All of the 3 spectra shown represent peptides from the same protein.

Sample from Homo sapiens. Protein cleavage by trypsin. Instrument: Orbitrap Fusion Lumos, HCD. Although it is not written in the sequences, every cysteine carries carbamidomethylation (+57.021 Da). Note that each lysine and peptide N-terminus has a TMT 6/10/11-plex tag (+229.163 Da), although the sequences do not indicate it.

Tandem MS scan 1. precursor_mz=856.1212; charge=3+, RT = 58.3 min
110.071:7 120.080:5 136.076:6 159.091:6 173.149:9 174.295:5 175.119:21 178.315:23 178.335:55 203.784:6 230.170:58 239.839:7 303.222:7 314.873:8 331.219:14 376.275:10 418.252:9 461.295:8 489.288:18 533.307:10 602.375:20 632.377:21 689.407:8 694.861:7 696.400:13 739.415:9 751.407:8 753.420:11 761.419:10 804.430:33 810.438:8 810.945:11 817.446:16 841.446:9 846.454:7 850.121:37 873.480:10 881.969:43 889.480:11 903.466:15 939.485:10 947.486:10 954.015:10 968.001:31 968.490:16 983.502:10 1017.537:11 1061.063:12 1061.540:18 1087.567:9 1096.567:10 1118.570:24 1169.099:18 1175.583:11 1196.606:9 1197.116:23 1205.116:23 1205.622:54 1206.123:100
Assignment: TSALSDETKNNWEVSALSR
Confidence in the match: 0.99
Peak assignments: 159.091 imm. W | 175.119 y1+ | 230.170 tag ion | 303.222 a1+ | 331.219 b1+ | 418.252 b2+ | 461.295 a3+ | 489.288 b3+ | 533.307 y5+ | 602.375 b4+ | 632.377 y6+ | 689.407 b5+ | 696.400 b9++ | 753.420 b10++ | 761.419 y7+ | 804.430 b6+ | 810.438 b11++ | 810.945 b11++ iso1 | 817.446 y12++ | 850.121 prec-H2O+++ | 881.969 y13++ | 903.466 b12++ | 939.485 y14++ | 947.486 y8+ | 968.001 b13++ | 1017.537 b14++ | 1061.063 b15++ | 1061.540 y9+ | 1087.567 b16-H2O++ | 1096.567 b16++ | 1118.570 y18++ | 1175.583 y10+

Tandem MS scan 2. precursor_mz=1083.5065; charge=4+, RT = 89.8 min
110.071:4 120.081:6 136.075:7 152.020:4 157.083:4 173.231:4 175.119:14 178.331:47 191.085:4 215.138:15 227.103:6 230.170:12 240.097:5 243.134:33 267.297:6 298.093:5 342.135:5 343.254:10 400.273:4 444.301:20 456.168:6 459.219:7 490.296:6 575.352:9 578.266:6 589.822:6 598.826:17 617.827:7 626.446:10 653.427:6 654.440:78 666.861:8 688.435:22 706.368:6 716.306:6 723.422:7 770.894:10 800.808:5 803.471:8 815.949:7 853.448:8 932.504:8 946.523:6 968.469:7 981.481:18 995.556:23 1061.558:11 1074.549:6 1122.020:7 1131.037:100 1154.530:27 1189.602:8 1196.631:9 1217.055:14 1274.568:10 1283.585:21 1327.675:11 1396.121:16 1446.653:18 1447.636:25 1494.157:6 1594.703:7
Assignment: LTPLPEDNSMNVDQDGDPSDRMEVQEQEEDISSLIR
Confidence in the match: 0.99
Peak assignments: 175.119 y1+ | 227.103 internal PE | 230.170 tag ion | 343.254 b1+ | 444.301 b2+ | 575.352 y5+ | 626.446 a4+ | 654.440 b4+ | 688.435 y6+ | 716.306 internal PSDRME | 803.471 y7+ | 932.504 y8+ | 981.481 y16++ | 995.556 b7+ | 1061.558 y9+ | 1122.020 y19-H2O++ | 1131.037 y19++ | 1189.602 y10+ | 1196.631 b9+ | 1217.055 y21++ | 1274.568 y22++ | 1327.675 b10+ | 1396.121 y24++ | 1494.157 y26-NH3++

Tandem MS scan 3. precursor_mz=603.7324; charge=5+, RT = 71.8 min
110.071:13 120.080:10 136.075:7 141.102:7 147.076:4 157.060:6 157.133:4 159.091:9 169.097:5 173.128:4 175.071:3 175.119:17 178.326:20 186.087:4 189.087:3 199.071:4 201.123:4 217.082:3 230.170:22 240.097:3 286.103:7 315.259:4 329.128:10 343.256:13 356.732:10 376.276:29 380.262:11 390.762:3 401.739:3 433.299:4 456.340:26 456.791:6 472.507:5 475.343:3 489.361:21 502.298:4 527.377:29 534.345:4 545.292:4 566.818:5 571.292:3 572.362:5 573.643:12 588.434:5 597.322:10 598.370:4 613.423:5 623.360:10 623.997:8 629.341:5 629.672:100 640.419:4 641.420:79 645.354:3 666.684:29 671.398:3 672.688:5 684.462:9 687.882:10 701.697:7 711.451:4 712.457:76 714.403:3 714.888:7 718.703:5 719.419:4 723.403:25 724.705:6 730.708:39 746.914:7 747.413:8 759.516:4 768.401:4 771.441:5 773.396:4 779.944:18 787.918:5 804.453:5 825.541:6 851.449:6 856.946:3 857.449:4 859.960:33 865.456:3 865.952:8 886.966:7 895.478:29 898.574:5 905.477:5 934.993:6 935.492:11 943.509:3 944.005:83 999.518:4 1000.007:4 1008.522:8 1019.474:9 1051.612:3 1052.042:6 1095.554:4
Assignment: IIANALSSEPACLAEIEEDKARR
Confidence in the match: 0.99
Peak assignments: 141.102 internal PA-CO | 147.076 internal SS-CO | 157.060 internal SS-H2O | 169.097 internal PA | 173.128 internal LS-CO | 175.071 internal SS | 175.119 y1+ | 186.087 internal AN | 189.087 internal SE-CO | 199.071 internal SE-H2O | 201.123 internal LS | 217.082 internal SE | 230.170 tag ion | 315.259 a1+ | 329.128 internal PAC | 343.256 b1+ | 380.262 y4++ | 456.340 b2+ | 502.298 y6++ | 527.377 b3+ | 566.818 y7++ | 573.643 y12+++ | 597.322 y13+++ | 613.423 a4+ | 623.360 y8++ | 629.672 y14+++ | 641.420 b4+ | 672.688 y15+++ | 684.462 a5+ | 687.882 y9++ | 701.697 y16+++ | 712.457 b5+ | 714.403 y10-H2O++ | 714.888 y10-NH3++ | 723.403 y10++ | 730.708 y17+++ | 759.516 y4+ | 768.401 y18+++ | 779.944 y11++ | 825.541 b6+ | 851.449 y12-NH3++ | 859.960 y12++ | 886.966 y13-NH3++ | 895.478 y13++ | 934.993 y14-H2O++ | 935.492 y14-NH3++ | 944.005 y14++ | 999.518 y15-H2O++ | 1000.007 y15-NH3++ | 1008.522 y15++ | 1052.042 y16++ | 1095.554 y17++

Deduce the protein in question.
DNA-dependent protein kinase catalytic subunit (PRKDC, P78527).